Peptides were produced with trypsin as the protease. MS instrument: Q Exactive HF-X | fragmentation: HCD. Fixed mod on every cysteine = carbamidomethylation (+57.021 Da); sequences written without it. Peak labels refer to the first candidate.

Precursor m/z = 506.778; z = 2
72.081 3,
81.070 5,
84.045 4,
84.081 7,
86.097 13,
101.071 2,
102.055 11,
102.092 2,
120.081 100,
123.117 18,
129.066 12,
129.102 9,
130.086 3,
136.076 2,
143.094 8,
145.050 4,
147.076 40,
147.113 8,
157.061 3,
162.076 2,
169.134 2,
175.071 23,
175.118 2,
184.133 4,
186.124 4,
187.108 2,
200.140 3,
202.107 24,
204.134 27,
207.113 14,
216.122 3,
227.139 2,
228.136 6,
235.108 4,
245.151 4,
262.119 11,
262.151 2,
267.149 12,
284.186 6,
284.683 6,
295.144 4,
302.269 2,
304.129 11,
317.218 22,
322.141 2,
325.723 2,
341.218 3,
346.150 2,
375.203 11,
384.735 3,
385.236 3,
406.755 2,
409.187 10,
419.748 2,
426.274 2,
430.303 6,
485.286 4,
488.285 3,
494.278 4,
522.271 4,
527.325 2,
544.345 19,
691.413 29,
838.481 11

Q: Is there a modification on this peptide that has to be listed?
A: None.

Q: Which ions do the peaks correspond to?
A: 147.113 (y1 +K); 204.134 (y2 +G); 317.218 (y3 +L); 430.303 (y4 +I); 544.345 (y5 +N); 691.413 (y6 +F); 838.481 (y7 +F); 419.748 (y7²⁺); 175.071 (b2 +SS); 322.141 (b3 +F); 129.102 (y1-H2O); 130.086 (y1-NH3); 186.124 (y2-H2O); 187.108 (y2-NH3); 157.061 (b2-H2O); 304.129 (b3-H2O); 147.076 (a2); 200.140 (internal NI-CO); 207.113 (internal SF-CO); 228.136 (internal NI); 235.108 (internal SF); 262.119 (internal FN); 267.149 (internal FF-CO); 295.144 (internal FF); 341.218 (internal NIL); 375.203 (internal FNI); 409.187 (internal FFN); 488.285 (internal FNIL); 522.271 (internal FFNI); 84.081 (Imm-K-NH3); 86.097 (Imm-L/I); 120.081 (Imm-F)

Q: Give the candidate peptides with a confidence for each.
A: SSFFNILGK
Confidence: 0.99

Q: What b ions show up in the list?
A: b2 and b3.

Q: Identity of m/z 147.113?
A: That peak, m/z 147.113, is y1: the last residue (K), charge 1+.